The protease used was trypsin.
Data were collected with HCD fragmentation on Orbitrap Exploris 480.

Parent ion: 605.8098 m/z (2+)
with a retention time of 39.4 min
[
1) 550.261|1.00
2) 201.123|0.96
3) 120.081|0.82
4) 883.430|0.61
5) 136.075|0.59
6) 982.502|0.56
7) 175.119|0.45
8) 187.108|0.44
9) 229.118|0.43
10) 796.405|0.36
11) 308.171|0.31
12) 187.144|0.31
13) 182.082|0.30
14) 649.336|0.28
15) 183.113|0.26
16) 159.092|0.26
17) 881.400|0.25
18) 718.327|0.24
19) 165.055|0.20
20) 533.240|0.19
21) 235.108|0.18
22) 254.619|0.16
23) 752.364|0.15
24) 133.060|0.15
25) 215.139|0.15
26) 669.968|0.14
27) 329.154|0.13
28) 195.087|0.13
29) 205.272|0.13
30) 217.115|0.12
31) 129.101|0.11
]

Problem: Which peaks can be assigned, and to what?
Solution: y1 at 175.12; y4 at 550.26; y5 at 649.34; y6 at 796.41; y7 at 883.43; y8 at 982.50; b2 at 229.12; y4-17 at 533.24; a2 at 201.12; VS internal at 187.11; SF internal at 235.11; Imm-F at 120.08; Imm-Y at 136.08

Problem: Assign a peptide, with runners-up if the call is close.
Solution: EVVSFVPYDR
Estimated probability: 99%

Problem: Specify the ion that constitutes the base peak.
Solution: It is y4 at m/z 550.261: the last 4 residues (PYDR), charge 1+.

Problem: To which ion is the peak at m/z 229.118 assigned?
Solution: m/z 229.118 is labelled b2, which refers to the first 2 residues (EV), charge 1+.